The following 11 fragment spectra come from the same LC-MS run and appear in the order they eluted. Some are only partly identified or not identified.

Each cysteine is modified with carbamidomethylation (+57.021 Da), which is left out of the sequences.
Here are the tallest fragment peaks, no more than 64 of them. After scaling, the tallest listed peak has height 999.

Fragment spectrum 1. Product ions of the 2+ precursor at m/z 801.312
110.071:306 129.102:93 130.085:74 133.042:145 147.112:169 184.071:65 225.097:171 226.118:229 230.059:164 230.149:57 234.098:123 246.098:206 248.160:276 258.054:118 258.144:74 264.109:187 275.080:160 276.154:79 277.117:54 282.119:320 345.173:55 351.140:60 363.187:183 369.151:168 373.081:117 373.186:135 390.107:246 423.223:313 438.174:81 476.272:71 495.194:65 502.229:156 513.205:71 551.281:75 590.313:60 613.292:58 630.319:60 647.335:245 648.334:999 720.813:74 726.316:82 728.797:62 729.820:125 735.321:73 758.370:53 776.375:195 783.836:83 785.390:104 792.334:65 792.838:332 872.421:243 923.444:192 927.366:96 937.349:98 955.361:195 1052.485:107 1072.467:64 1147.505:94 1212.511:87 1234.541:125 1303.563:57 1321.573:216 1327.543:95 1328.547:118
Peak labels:
147.112 → y1 +K
248.160 → y2 +T
363.187 → y3 +D
476.272 → y4 +L
590.313 → y5 +N
647.335 → y6 +G
776.375 → y7 +E
923.444 → y8 +F
1052.485 → y9 +E
1212.511 → y10 +C
1327.543 → y11 +D
275.080 → b2 +CN
390.107 → b3 +D
129.102 → y1-H2O
130.085 → y1-NH3
230.149 → y2-H2O
345.173 → y3-H2O
758.370 → y7-H2O
258.054 → b2-NH3
373.081 → b3-NH3
133.042 → a1
1328.547 → y11 13C
Top hit: CNDCEFEGNLDTK, 0.99
Chemical formula: C63H96N18O27S2 | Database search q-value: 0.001 | Protein: Hydrogenase maturation factor HypA (hypA, Q6M0H0) | Residues: 78-90 | Residues whose order the peaks leave open: C1-N2

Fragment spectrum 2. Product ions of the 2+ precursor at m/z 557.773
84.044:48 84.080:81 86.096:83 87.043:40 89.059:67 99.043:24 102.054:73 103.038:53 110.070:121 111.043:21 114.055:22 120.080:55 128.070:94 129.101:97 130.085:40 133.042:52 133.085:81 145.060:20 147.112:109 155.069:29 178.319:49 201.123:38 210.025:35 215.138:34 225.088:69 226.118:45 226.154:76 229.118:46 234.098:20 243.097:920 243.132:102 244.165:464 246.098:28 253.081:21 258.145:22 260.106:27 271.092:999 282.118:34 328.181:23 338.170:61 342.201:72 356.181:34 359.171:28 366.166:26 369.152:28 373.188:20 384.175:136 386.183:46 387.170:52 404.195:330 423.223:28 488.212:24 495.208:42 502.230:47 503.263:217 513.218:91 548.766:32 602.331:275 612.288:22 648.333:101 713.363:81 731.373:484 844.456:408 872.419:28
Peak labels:
147.112 → y1 +K
244.165 → y2 +P
404.195 → y3 +C
503.263 → y4 +V
602.331 → y5 +V
731.373 → y6 +E
844.456 → y7 +L
271.092 → b2 +[Delta:H(2)C(2)]-DE
384.175 → b3 +L
513.218 → b4 +E
612.288 → b5 +V
129.101 → y1-H2O
130.085 → y1-NH3
226.154 → y2-H2O
386.183 → y3-H2O
387.170 → y3-NH3
713.363 → y6-H2O
253.081 → b2-H2O
366.166 → b3-H2O
495.208 → b4-H2O
114.055 → a1
243.097 → a2
356.181 → a3
548.766 → precursor-H2O++
201.123 → internal-EV-CO
215.138 → internal-EL-CO
229.118 → internal-EV
243.132 → internal-EL
260.106 → internal-VC
342.201 → internal-LEV
359.171 → internal-VVC
84.044 → E-H2O immonium
84.080 → K-NH3 immonium
86.096 → L/I immonium
102.054 → E immonium
133.042 → C(cam) immonium
Top hit: [Delta:H(2)C(2)]-DELEVVCPK, 0.80

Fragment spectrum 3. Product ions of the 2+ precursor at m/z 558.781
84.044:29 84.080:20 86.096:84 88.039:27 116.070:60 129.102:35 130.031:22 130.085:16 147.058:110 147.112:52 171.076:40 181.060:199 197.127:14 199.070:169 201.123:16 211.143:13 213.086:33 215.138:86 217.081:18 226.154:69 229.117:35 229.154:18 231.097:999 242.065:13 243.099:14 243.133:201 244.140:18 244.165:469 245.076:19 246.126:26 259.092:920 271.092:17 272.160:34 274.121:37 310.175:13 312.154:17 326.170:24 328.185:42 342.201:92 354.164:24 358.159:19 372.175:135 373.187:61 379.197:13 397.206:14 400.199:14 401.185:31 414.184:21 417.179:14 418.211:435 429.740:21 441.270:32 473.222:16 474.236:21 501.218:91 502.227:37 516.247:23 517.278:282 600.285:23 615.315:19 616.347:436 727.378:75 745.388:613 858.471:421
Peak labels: none made
Top hit: not identified

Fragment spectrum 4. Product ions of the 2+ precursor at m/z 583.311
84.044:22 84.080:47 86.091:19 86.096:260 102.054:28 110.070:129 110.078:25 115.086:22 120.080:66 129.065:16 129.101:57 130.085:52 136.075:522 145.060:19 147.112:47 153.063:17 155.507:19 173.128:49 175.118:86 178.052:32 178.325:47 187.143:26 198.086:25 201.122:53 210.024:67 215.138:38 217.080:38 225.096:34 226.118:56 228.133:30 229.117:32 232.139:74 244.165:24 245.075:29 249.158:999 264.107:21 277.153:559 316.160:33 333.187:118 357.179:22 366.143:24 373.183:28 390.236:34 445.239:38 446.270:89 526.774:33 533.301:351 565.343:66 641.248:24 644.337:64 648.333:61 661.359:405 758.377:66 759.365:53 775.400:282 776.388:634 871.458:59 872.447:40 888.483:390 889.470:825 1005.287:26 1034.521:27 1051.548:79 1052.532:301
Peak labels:
175.118 → y1 +R
232.139 → y2 +G
333.187 → y3 +T
446.270 → y4 +L
533.301 → y5 +S
661.359 → y6 +Q
776.388 → y7 +N[Deamidated]
889.470 → y8 +L
445.239 → y8++
1052.532 → y9 +Y
526.774 → y9++
277.153 → b2 +IY
390.236 → b3 +L
316.160 → y3-NH3
644.337 → y6-NH3
758.377 → y7-H2O
759.365 → y7-NH3
871.458 → y8-H2O
872.447 → y8-NH3
1034.521 → y9-H2O
249.158 → a2
173.128 → internal-SL-CO
187.143 → internal-LT-CO
201.122 → internal-SL
215.138 → internal-LT
229.117 → internal-LN[Deamidated]
84.044 → Q-NH3 immonium
86.096 → L/I immonium
136.075 → Y immonium
Top hit: IYLN[Deamidated]QSLTGR, 0.98
Chemical formula: C51H84N14O17 | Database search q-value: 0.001 | Residues whose order the peaks leave open: none

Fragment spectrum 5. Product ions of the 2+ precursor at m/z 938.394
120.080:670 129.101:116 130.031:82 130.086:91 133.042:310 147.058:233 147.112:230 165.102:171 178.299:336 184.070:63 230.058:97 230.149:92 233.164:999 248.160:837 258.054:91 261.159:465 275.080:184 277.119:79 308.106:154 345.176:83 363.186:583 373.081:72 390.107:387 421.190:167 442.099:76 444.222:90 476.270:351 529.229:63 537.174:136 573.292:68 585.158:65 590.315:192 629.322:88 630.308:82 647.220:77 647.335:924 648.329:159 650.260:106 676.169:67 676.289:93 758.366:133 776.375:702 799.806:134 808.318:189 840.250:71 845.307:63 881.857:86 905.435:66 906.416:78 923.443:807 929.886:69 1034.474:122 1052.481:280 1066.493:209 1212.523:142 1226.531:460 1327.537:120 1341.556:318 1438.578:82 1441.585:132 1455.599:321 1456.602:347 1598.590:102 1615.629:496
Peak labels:
147.112 → y1 +K
248.160 → y2 +T
363.186 → y3 +D
476.270 → y4 +L
590.315 → y5 +N
647.335 → y6 +G
776.375 → y7 +E
923.443 → y8 +F
1066.493 → y9 +E[Methyl]
1226.531 → y10 +C
1341.556 → y11 +D
1455.599 → y12 +N
1615.629 → y13 +C
808.318 → y13++
881.857 → y14++ +F
261.159 → b2 +IF
421.190 → b3 +C
650.260 → b5 +ND
129.101 → y1-H2O
130.086 → y1-NH3
230.149 → y2-H2O
345.176 → y3-H2O
629.322 → y6-H2O
630.308 → y6-NH3
758.366 → y7-H2O
905.435 → y8-H2O
906.416 → y8-NH3
1438.578 → y12-NH3
1598.590 → y13-NH3
799.806 → y13-NH3++
233.164 → a2
929.886 → precursor-NH3++
275.080 → internal-CN
277.119 → internal-FE
308.106 → internal-FC
390.107 → internal-CND
537.174 → internal-FCND
120.080 → F immonium
133.042 → C(cam) immonium
1456.602 → y12 13C
Top hit: IFCNDCE[Methyl]FEGNLDTK, 0.80; alternatively IFCND[Methyl]CEFEGNLDTK, 0.10
Protein: Hydrogenase maturation factor HypA (hypA, Q6M0H0) | Residues: 76-90

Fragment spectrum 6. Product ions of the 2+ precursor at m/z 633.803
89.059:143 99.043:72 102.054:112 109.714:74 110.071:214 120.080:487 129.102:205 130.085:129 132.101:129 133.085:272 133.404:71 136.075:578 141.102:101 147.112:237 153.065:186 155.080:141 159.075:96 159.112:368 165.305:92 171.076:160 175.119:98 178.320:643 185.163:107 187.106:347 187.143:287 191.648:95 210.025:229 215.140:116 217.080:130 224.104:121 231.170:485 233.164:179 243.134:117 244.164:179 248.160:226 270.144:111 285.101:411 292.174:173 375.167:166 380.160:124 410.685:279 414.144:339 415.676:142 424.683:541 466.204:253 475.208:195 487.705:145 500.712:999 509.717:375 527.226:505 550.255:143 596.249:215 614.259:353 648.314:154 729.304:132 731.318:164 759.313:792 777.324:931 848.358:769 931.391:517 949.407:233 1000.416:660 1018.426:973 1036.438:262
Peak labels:
132.101 → y1 +L
231.170 → y2 +V
285.101 → b2 +M[Oxidation]H
414.144 → b3 +E
527.226 → b4 +L
614.259 → b5 +S
777.324 → b6 +Y
848.358 → b7 +A
424.683 → b7++
949.407 → b8 +T
475.208 → b8++
1036.438 → b9 +S
596.249 → b5-H2O
759.313 → b6-H2O
380.160 → b6-H2O++
415.676 → b7-H2O++
931.391 → b8-H2O
466.204 → b8-H2O++
1018.426 → b9-H2O
509.717 → b9-H2O++
159.112 → internal-SV-CO
187.106 → internal-SV
215.140 → internal-EL-CO
243.134 → internal-EL
102.054 → E immonium
110.071 → H immonium
136.075 → Y immonium
Top hit: M[Oxidation]HELSYATSVL, 0.85; alternatively MH[Oxidation]ELSYATSVL, 0.15
Chemical formula: C55H87N13O19S | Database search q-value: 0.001 | Protein: Hydrogenase maturation factor HypA (hypA, Q6M0H0) | Residues: 1-11 | Residues whose order the peaks leave open: M1-H2

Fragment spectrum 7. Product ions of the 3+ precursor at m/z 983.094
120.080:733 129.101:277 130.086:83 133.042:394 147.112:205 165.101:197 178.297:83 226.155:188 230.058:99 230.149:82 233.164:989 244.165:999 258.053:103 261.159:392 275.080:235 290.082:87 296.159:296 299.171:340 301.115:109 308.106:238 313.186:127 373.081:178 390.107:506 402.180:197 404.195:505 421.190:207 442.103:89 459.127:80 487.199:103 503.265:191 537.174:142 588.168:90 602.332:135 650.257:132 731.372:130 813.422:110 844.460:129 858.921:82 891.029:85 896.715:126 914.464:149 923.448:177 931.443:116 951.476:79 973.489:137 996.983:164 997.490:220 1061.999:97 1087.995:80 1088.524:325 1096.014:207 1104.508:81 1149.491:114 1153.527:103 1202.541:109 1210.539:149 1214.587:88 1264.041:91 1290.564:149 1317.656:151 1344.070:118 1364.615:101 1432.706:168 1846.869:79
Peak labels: none made
Top hit: no peptide assigned

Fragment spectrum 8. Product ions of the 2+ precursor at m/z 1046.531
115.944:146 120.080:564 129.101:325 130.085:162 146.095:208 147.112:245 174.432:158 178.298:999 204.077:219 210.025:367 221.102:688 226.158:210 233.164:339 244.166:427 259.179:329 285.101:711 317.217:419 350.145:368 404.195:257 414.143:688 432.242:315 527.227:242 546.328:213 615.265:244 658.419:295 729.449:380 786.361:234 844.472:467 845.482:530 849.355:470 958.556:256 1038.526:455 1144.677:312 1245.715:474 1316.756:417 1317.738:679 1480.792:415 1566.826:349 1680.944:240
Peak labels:
147.112 → y1 +K
317.217 → y3 +AV
432.242 → y4 +D
729.449 → y7 +AIL
844.472 → y8 +N[Deamidated]
285.101 → b2 +M[Oxidation]H
414.143 → b3 +E
527.227 → b4 +L
129.101 → y1-H2O
130.085 → y1-NH3
221.102 → b2-CH4SO
350.145 → b3-CH4SO
Top hit: M[Oxidation]HELSYATSVLN[Deamidated]AILDAVK, 0.90
Chemical formula: C92H150N22O31S | Protein: Hydrogenase maturation factor HypA (hypA, Q6M0H0) | Residues: 1-19 | Residues whose order the peaks leave open: M1-H2, S5-L11, A13-L15, A17-V18

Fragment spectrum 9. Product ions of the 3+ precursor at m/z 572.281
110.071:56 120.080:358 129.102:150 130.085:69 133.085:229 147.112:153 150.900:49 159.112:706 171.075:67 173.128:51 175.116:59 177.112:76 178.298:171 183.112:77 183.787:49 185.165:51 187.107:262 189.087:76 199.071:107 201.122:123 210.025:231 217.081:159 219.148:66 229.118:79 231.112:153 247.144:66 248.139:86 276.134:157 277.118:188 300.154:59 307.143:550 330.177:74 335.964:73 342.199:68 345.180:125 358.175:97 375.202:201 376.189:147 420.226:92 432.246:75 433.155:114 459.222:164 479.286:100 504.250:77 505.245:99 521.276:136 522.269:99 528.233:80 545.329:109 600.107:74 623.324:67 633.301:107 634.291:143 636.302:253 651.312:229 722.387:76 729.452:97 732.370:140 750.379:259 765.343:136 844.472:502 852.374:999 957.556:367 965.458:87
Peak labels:
147.112 → y1 +K
307.143 → y2 +C
420.226 → y3 +I
521.276 → y4 +T
636.302 → y5 +D
765.343 → y6 +E
852.374 → y7 +S
965.458 → y8 +I
276.134 → b2 +QF
375.202 → b3 +V
522.269 → b4 +F
651.312 → b5 +E
750.379 → b6 +V
129.102 → y1-H2O
130.085 → y1-NH3
504.250 → y4-NH3
358.175 → b3-NH3
505.245 → b4-NH3
633.301 → b5-H2O
634.291 → b5-NH3
732.370 → b6-H2O
248.139 → a2
722.387 → a6
173.128 → internal-IS-CO
183.112 → internal-IS-H2O
189.087 → internal-SE-CO
199.071 → internal-SE-H2O
201.122 → internal-IS
217.081 → internal-SE
219.148 → internal-FV-CO
229.118 → internal-EV
247.144 → internal-FV
277.118 → internal-FE
342.199 → internal-EVI
376.189 → internal-VFE
433.155 → internal-SEDT
120.080 → F immonium
Top hit: QFVFEVISEDTICK, 0.99
Chemical formula: C77H119N17O25S | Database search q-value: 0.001 | Protein: Hydrogenase maturation factor HypA (hypA, Q6M0H0) | Residues: 50-63 | Residues whose order the peaks leave open: Q1-F2

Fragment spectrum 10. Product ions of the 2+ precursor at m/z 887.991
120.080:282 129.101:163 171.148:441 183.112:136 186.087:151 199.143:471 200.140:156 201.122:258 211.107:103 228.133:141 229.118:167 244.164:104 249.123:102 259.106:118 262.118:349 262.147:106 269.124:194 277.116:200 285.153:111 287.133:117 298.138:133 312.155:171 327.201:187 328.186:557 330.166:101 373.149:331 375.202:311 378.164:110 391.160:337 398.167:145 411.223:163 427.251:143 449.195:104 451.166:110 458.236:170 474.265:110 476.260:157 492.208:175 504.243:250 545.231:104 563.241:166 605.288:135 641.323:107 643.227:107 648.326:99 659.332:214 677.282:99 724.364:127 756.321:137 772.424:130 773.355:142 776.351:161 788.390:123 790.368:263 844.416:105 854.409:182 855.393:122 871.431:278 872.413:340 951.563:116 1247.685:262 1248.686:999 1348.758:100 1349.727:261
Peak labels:
1247.685 → y11
199.143 → b2 +VV
328.186 → b3 +E
427.251 → b4 +V
129.101 → y1-H2O
171.148 → a2
120.080 → F immonium
Top hit: VVEVTPAEFTIIIESK, 0.50

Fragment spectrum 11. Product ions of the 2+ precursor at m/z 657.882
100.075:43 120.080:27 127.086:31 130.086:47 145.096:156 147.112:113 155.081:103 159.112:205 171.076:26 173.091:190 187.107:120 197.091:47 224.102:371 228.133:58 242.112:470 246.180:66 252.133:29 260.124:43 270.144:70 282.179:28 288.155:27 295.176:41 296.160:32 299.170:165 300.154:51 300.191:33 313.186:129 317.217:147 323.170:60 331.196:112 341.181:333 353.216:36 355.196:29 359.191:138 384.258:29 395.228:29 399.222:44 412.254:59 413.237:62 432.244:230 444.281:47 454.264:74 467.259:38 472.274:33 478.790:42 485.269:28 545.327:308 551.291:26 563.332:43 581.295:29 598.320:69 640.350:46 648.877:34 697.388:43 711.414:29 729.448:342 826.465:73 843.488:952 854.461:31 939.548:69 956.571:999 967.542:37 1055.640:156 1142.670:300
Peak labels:
147.112 → y1 +K
246.180 → y2 +V
317.217 → y3 +A
432.244 → y4 +D
545.327 → y5 +L
729.448 → y7 +AI
843.488 → y8 +N
956.571 → y9 +L
478.790 → y9++
1055.640 → y10 +V
1142.670 → y11 +S
173.091 → b2 +AT
260.124 → b3 +S
359.191 → b4 +V
472.274 → b5 +L
130.086 → y1-NH3
300.191 → y3-NH3
826.465 → y8-NH3
939.548 → y9-NH3
563.332 → y11-NH3++
155.081 → b2-H2O
242.112 → b3-H2O
341.181 → b4-H2O
454.264 → b5-H2O
145.096 → a2
331.196 → a4
444.281 → a5
648.877 → precursor-H2O++
159.112 → internal-SV-CO
187.107 → internal-SV
228.133 → internal-LN
270.144 → internal-TSV-H2O
288.155 → internal-TSV
299.170 → internal-LNA
300.154 → internal-LDA
399.222 → internal-LDAV
412.254 → internal-LNAI
413.237 → internal-AILD
Top hit: ATSVLNAILDAVK, 0.99
Chemical formula: C58H103N15O19 | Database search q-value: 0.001 | Protein: Hydrogenase maturation factor HypA (hypA, Q6M0H0) | Residues: 7-19 | Residues whose order the peaks leave open: A1-T2, A7-I8

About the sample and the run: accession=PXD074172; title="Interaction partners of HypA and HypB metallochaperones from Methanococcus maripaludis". Sample origin: Methanococcus maripaludis. The study identifies proteins that interact with the nickel metallochaperones HypA and HypB in the methanogen Methanococcus maripaludis. Strep-tagged HypA or HypB was overexpressed in M. maripaludis and affinity purified, and co-purifying proteins were identified by LC-MS/MS. Strep-tagged bait proteins purified on Strep-Tactin resin; bait-containing fractions combined and processed (some as gel bands); LC-MS/MS on Orbitrap Fusion Lumos. The sample: material: Strep-Tactin affinity-purified protein complexes. Enzyme: trypsin. MS/MS acquired on Orbitrap Fusion Lumos.